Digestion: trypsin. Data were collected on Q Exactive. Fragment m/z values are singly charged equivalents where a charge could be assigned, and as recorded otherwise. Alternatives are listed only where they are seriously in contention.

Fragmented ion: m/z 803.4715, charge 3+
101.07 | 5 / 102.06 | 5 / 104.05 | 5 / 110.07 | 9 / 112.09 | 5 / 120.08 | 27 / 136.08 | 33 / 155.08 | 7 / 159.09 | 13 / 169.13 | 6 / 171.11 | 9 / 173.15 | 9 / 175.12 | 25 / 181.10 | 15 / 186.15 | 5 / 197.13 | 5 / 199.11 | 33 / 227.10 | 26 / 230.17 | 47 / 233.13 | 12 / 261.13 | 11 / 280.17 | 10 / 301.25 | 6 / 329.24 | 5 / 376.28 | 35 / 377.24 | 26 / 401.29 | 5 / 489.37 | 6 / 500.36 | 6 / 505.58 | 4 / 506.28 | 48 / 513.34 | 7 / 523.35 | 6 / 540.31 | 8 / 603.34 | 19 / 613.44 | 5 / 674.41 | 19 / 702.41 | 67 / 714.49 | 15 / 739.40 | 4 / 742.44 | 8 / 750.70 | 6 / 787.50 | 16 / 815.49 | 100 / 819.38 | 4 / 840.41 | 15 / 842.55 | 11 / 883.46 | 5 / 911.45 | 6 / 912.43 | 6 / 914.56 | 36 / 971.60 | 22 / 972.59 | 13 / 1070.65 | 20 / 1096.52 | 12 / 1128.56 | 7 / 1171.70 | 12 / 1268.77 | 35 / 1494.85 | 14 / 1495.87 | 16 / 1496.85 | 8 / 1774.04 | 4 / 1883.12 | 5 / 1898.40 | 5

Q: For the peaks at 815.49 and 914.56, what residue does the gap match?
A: The separation is 99.07, consistent with valine (V) at residue mass 99.07.

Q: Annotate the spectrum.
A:
175.12	y1+ +R
401.29	y3+ +IL
500.36	y4+ +V
613.44	y5+ +I
714.49	y6+ +T
842.55	y7+ +Q
971.60	y8+ +E
1070.65	y9+ +V
1171.70	y10+ +T
1268.77	y11+ +P
1494.85	y13+ +PE
377.24	b1+ +[TMT6plex]-F
506.28	b2+ +Q[Deamidated]
603.34	b3+ +P
702.41	b4+ +V
815.49	b5+ +L
914.56	b6+ +V
674.41	a4+
787.50	a5+
169.13	internal-PV-CO
171.11	internal-PT-CO
181.10	internal-PT-H2O
197.13	internal-PV
199.11	internal-PT
227.10	internal-Q[Deamidated]P
101.07	imm(Q)
102.06	imm(E)
112.09	imm(R-NH3)
120.08	imm(F)
230.17	tag ion

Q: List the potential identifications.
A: [TMT6plex]-FQ[Deamidated]PVLVPEPTVEQTIVILR
Certainty: 0.99

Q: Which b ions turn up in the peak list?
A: b1, b2, b3, b4, b5 and b6.

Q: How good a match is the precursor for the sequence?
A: Referenced to the computed m/z of 803.4716, the error is -0.1 ppm.

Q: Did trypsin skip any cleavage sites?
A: No missed sites.